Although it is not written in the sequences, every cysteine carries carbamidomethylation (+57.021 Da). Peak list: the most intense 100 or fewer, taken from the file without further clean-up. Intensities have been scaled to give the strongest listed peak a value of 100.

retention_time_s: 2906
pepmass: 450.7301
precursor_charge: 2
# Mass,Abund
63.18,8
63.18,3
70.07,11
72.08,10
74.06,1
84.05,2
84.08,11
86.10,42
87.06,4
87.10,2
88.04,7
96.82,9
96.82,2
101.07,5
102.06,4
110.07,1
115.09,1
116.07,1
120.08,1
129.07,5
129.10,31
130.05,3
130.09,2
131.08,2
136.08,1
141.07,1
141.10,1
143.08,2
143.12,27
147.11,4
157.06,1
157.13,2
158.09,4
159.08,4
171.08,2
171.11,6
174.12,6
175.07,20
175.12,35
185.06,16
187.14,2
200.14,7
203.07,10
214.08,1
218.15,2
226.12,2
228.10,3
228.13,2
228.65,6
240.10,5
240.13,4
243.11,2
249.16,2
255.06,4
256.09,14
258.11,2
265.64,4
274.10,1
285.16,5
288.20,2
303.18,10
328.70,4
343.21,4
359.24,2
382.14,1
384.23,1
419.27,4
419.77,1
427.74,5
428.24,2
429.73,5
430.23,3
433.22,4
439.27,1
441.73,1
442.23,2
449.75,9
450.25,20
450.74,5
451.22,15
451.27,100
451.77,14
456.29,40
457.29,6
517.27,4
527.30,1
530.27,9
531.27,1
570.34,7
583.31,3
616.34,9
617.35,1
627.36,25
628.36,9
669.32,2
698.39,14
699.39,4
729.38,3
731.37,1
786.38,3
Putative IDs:
#1 DSAGNPALR (confidence 99%)
Mods: none | Elemental formula: C36H61N13O14 | Calculated monoisotopic mass: 899.4461 Da | Cleavages seen: 7 of 8 | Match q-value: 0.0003 | Order not shown by the fragments: D1-S2
Assigned peaks: 70.07 = immonium P, 86.10 = immonium L/I, 87.06 = immonium N, 87.10 = immonium L/I 13C, 88.04 = a1, 101.07 = int. AG-CO, 129.07 = int. AG, 131.08 = int. SA-CO, 141.07 = int. SA-H2O, 158.09 = y1-NH3, 159.08 = int. SA, 175.07 = a2, 175.12 = y1, 185.06 = b2-H2O, 203.07 = b2, 228.65 = y4²⁺, 243.11 = int. AGN, 256.09 = b3-H2O, 274.10 = b3, 288.20 = y2, 359.24 = y3, 439.27 = y4-NH3, 441.73 = precursor-H2O²⁺, 456.29 = y4, 457.29 = y4 13C, 570.34 = y5, 627.36 = y6, 628.36 = y6 13C, 698.39 = y7, 699.39 = y7 13C

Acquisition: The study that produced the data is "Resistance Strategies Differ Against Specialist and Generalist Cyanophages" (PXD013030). Sample conditions: organism: Synechococcus; treatment: cyanophage infection. Enzymatic digestion was performed using trypsin. The fragmentation method was HCD, and the measurements were made on Q Exactive.